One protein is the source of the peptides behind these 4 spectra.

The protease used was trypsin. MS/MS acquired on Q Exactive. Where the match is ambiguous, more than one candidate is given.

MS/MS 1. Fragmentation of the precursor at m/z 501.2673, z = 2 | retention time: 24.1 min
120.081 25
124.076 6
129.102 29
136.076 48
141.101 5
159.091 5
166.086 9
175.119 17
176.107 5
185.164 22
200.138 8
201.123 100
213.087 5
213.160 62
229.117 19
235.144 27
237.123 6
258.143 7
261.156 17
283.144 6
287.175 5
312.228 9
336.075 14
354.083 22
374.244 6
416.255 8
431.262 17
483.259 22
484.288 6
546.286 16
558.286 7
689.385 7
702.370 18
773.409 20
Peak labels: 261.16 y(3) +GGK | 374.24 y(4) +I | 431.26 y(5) +G | 546.29 y(6) +D | 702.37 y(8) +GV | 773.41 y(9) +A | 229.12 b(2) +DL | 129.10 y(1)-18 | 201.12 a(2)
Sequences that fit: {"DLAGVDGIGGK": "99%"}

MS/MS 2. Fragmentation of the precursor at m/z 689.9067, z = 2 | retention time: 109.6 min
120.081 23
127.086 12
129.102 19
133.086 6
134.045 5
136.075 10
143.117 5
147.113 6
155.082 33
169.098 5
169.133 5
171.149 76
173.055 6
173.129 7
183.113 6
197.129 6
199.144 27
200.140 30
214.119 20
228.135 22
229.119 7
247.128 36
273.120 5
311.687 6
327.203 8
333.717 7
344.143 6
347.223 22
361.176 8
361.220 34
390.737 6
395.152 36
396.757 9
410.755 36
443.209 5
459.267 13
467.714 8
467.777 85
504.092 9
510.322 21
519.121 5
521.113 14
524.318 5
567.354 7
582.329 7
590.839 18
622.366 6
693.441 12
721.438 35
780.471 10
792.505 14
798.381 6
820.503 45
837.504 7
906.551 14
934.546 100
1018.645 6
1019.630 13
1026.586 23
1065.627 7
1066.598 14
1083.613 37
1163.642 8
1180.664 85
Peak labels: 134.05 y(1) +D | 247.13 y(2) +L | 361.18 y(3) +N | 1026.59 y(9) | 1083.61 y(10) +G | 1180.66 y(11) +P | 590.84 y(11)^2+ | 199.14 b(2) +VV | 820.50 b(8) | 410.76 b(8)^2+ | 1018.65 b(10) +VV | 229.12 y(2)-18 | 344.14 y(3)-17 | 443.21 y(4)-17 | 1066.60 y(10)-17 | 1163.64 y(11)-17 | 582.33 y(11)-17^2+ | 171.15 a(2) | 792.51 a(8) | 327.20 internal VNL | 622.37 internal PGPTRL
Sequences that fit: {"VVPGPTRLVVNLD": "99%"}

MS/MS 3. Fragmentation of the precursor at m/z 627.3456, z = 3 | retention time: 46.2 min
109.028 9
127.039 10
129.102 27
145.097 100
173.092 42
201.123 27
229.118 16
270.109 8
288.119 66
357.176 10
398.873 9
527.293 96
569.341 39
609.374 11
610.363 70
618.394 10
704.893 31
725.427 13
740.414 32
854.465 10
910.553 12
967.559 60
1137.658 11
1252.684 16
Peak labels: 527.29 y(5) | 725.43 y(7) +VV | 910.55 y(9) +GK | 967.56 y(10) +G | 1137.66 y(12) +GI | 569.34 y(12)^2+ | 1252.68 y(13) +D | 704.89 y(15)^2+ +GV | 740.41 y(16)^2+ +A | 854.47 y(18)^2+ +DL | 173.09 b(2) +TA | 288.12 b(3) +D | 270.11 b(3)-18 | 145.10 a(2) | 201.12 internal DL-28 | 229.12 internal DL | 357.18 internal DLAG
Sequences that fit: {"TADLAGVDGIGGKVVPGPTR": "99%"}

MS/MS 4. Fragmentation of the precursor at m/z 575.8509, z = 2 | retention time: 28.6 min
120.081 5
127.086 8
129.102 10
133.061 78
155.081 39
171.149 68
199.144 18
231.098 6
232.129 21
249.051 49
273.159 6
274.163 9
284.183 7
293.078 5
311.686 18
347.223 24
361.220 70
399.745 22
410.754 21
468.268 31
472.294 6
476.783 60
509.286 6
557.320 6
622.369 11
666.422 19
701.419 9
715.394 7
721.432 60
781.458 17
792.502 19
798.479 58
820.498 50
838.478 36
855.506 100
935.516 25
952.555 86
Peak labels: 133.06 y(1) +N | 232.13 y(2) +V | 701.42 y(6) | 798.48 y(7) +P | 399.75 y(7)^2+ | 855.51 y(8) +G | 952.56 y(9) +P | 476.78 y(9)^2+ | 199.14 b(2) +VV | 820.50 b(8) | 410.75 b(8)^2+ | 781.46 y(7)-17 | 838.48 y(8)-17 | 935.52 y(9)-17 | 468.27 y(9)-17^2+ | 171.15 a(2) | 127.09 internal PG-28 | 155.08 internal PG | 509.29 internal PGPTR | 622.37 internal PGPTRL
Sequences that fit: {"VVPGPTRLVVN": "99%"}

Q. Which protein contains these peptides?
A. Allergen Asp f 4 (AFUA_2G03830, O60024, Aspergillus fumigatus).

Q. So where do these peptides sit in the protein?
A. TADLAGVDGIGGKVVPGPTR (294-313), DLAGVDGIGGK (296-306), VVPGPTRLVVN (307-317), VVPGPTRLVVNLD (307-319).

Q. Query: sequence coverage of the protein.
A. Covered: 26 of 322 residues = 8%.